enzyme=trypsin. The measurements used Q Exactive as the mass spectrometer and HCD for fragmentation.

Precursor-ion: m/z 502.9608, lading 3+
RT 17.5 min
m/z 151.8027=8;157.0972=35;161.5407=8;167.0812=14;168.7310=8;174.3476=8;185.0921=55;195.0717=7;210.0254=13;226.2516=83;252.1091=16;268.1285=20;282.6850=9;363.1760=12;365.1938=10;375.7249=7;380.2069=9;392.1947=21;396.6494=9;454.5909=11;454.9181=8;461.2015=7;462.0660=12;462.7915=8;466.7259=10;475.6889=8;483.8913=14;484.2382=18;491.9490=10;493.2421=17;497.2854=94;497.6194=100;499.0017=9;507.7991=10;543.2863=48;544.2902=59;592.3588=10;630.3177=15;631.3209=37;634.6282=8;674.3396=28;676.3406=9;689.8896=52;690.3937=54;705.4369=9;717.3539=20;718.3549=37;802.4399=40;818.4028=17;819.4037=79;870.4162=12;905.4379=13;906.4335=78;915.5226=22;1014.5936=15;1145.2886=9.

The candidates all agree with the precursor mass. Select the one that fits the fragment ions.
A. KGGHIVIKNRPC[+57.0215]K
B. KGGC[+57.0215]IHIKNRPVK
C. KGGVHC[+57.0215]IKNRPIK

(A)

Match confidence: very strong
Peaks accounted for:
497.6194 → p-NH3^3+ isotope
497.2854 → p-NH3^3+
690.3937 → y12^2+ isotope
689.8896 → y12^2+
802.4399 → y6
674.3396 → y5
915.5226 → y7
252.1091 → int. GGH
1014.5936 → y8
363.1760 → b4-NH3
592.3588 → b6
507.7991 → y8^2+
365.1938 → int. GGHI
705.4369 → b7
380.2069 → b4